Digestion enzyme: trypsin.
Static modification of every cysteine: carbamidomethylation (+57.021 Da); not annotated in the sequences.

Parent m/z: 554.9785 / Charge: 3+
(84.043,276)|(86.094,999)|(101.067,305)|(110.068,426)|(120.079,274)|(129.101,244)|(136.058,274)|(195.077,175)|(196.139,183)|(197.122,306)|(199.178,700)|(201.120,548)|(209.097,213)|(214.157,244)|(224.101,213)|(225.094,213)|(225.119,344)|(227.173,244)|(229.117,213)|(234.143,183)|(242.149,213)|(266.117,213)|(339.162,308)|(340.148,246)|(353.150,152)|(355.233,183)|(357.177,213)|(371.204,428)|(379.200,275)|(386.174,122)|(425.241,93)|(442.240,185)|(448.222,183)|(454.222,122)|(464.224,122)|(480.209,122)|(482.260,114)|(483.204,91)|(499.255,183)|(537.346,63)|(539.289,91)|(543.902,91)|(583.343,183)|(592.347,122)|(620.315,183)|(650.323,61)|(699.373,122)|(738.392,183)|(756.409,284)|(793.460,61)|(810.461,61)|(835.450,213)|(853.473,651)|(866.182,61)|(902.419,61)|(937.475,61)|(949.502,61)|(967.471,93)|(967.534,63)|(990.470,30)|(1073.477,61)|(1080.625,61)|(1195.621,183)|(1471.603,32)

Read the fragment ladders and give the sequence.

Precursor m/z = 554.9785, charge = 3+, neutral mass = 1661.914 Da.

y ladder as read from the C-terminus, with water plus a proton (19.018) as the base:
y2 234.143: +215.125 = a gap that could be K + S
y3 371.204: +137.061 = H
y4 442.240: +71.036 = A
y5 499.255: +57.015 = G
y7 699.373: +200.118 = a gap that could be L/I + S, or T + V
y8 756.409: +57.036 = G
y9 853.473: +97.064 = P
y(n) 1195.621: +342.148 = residues left unassigned
Going from the last y ion to the whole peptide (MH+): 467.30 = residues left unassigned

We read the b series from the N-terminus, starting from a proton (1.007):
b2 227.173: +226.166 = maybe L/I + L/I
b3 355.233: +128.060 = Q
b5 583.343: +228.110 = a gap that could be D + L/I, or E + V, or M + P
b7 810.461: +227.118 = a gap that could be L/I + N, or Q + V

Between the cleavages of b 355.233 and y 1195.621, by the precursor mass: 113.07 = L/I
Between the cleavages of b 583.343 and y 1195.621, by the precursor mass: 115.04 = D

That gives (226.166 Da)QLD(227.118 Da)PG(200.118 Da)GAH(215.125 Da); these steps do not settle the rest. Each L may be isoleucine.

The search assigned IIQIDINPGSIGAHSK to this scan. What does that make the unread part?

226.166 Da is II, whose residues add up to 226.168.
227.118 Da is IN, whose residues add up to 227.127.
200.118 Da is SI, whose residues add up to 200.116.
215.125 Da is SK, whose residues add up to 215.127.
Total: 1661.910 Da calculated, 1661.914 Da from the precursor.

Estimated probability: 0.99
Annotated peaks: {"84.043": "imm. Q-NH3", "86.094": "imm. L/I", "129.101": "y1-H2O", "199.178": "a2", "227.173": "b2", "234.143": "y2", "242.149": "int. IGA", "353.150": "int. GAHS", "355.233": "b3", "357.177": "int. QID", "371.204": "y3", "442.240": "y4", "499.255": "y5", "583.343": "b5", "699.373": "y7", "738.392": "y8-H2O", "756.409": "y8", "793.460": "b7-NH3", "810.461": "b7", "835.450": "y9-H2O", "853.473": "y9", "949.502": "y10-H2O", "967.471": "y10", "1195.621": "y12"}